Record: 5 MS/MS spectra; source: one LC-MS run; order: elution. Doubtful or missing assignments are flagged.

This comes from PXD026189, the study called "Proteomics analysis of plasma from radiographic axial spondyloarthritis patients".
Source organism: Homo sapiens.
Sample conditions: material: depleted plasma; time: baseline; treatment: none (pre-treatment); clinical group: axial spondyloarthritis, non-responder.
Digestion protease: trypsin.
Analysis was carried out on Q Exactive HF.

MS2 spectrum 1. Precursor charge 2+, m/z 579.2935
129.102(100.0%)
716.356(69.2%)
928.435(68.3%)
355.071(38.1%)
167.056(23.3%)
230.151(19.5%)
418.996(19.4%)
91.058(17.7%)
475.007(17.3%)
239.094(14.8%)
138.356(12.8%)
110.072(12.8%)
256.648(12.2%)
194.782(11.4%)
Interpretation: TKESHEAVEK
Reliability: 60%
Other possibilities: another sequence or form 40%
Explained peaks:
- 928.435: y8
- 230.151: b2
- 129.102: y1-H2O
- 110.072: imm(H)

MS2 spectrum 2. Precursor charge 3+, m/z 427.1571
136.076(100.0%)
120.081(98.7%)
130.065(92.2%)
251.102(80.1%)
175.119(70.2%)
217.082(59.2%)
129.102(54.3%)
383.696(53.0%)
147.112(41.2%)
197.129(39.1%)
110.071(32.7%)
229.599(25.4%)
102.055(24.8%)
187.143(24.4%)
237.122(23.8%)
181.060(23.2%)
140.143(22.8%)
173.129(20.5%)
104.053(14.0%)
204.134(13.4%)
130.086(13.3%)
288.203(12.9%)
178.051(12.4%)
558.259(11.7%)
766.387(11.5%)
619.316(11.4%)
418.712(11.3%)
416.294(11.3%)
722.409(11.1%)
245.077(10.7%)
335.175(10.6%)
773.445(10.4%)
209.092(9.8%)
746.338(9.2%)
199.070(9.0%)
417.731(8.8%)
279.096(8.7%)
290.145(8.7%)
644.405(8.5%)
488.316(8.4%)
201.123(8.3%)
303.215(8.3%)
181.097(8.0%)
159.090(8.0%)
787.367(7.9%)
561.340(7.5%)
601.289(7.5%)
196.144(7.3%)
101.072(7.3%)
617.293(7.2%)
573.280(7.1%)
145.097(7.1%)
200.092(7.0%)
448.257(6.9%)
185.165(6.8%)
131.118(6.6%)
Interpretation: no peptide assigned

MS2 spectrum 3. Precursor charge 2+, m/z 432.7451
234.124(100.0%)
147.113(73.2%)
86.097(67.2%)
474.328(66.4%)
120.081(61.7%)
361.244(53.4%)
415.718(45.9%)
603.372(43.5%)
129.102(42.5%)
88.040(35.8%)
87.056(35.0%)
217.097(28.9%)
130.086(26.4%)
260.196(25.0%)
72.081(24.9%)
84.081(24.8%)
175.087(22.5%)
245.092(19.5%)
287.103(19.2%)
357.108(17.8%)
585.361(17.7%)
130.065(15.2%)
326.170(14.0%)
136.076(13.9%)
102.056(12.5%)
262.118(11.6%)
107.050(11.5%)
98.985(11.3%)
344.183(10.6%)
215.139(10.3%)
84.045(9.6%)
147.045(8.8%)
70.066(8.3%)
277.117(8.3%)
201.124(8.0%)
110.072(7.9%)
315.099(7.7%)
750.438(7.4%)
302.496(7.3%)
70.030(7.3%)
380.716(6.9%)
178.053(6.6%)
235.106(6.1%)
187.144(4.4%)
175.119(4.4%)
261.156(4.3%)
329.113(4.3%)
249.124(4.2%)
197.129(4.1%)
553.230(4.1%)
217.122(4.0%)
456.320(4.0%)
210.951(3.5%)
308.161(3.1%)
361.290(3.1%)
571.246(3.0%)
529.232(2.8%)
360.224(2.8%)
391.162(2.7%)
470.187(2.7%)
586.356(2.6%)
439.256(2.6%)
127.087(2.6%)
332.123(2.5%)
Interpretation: NFEITIK
Reliability: 95%
Other possibilities: -
Monoisotopic mass: 863.4753 Da | Organism: Homo sapiens
Explained peaks:
- 147.113: y1
- 260.196: y2
- 361.244: y3
- 474.328: y4
- 603.372: y5
- 750.438: y6
- 262.118: b2
- 391.162: b3
- 129.102: y1-H2O
- 130.086: y1-NH3
- 456.320: y4-H2O
- 585.361: y5-H2O
- 245.092: b2-NH3
- 87.056: a1
- 234.124: a2
- 187.144: int IT-CO
- 197.129: int IT-H2O
- 215.139: int IT
- 249.124: int FE-CO
- 277.117: int FE
- 326.170: int EIT-H2O
- 344.183: int EIT
- 84.045: imm(E-H2O)
- 84.081: imm(K-NH3)
- 86.097: imm(L/I)
- 102.056: imm(E)
- 120.081: imm(F)

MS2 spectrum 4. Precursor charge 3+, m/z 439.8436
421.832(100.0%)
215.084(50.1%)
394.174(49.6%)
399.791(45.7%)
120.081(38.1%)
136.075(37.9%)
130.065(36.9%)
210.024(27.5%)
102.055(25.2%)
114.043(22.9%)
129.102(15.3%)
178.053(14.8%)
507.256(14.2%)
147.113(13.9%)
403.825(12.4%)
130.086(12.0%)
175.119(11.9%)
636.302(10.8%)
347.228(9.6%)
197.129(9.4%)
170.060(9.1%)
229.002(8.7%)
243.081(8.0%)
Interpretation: none found

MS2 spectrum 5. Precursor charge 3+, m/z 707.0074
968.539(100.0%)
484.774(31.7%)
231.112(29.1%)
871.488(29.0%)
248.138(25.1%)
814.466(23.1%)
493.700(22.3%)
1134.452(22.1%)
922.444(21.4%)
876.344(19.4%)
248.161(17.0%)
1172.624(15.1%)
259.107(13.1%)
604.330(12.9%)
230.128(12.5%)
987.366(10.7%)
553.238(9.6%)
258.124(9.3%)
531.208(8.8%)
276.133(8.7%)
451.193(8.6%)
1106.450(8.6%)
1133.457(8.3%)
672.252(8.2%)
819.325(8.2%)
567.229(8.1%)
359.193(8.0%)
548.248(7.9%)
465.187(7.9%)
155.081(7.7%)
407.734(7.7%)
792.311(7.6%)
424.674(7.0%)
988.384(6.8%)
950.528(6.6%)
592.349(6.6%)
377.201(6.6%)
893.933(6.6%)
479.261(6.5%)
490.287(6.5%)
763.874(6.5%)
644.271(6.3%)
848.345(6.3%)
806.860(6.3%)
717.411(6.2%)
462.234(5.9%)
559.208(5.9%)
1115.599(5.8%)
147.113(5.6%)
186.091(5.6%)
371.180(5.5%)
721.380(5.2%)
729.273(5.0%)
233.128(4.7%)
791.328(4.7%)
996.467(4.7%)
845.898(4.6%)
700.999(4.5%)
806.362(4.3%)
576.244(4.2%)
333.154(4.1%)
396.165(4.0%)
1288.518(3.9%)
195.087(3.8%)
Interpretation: QFGPYC[Carbamidomethyl]GHGFPGPLNIETK
Reliability: 99%
Other possibilities: -
Monoisotopic mass: 2117.9993 Da | Organism: Homo sapiens
Explained peaks:
- 147.113: y1
- 248.161: y2
- 377.201: y3
- 490.287: y4
- 604.330: y5
- 717.411: y6
- 814.466: y7
- 407.734: y7(2+)
- 871.488: y8
- 968.539: y9
- 484.774: y9(2+)
- 1115.599: y10
- 1172.624: y11
- 763.874: y14(2+)
- 893.933: y16(2+)
- 922.444: y17(2+)
- 276.133: b2
- 333.154: b3
- 576.244: b10(2+)
- 359.193: y3-H2O
- 950.528: y9-H2O
- 258.124: b2-H2O
- 259.107: b2-NH3
- 792.311: b7-H2O
- 465.187: b8-H2O(2+)
- 987.366: b9-NH3
- 493.700: b9-H2O(2+)
- 1133.457: b10-H2O
- 1134.452: b10-NH3
- 567.229: b10-H2O(2+)
- 1288.518: b12-NH3
- 644.271: b12-H2O(2+)
- 806.362: b15-H2O(2+)
- 806.860: b15-NH3(2+)
- 248.138: a2
- 700.999: precursor-H2O(3+)
- 155.081: int GP
- 195.087: int GH
- 479.261: int PGPLN
- 592.349: int PGPLNI
- 672.252: int PYC[Carbamidomethyl]GHG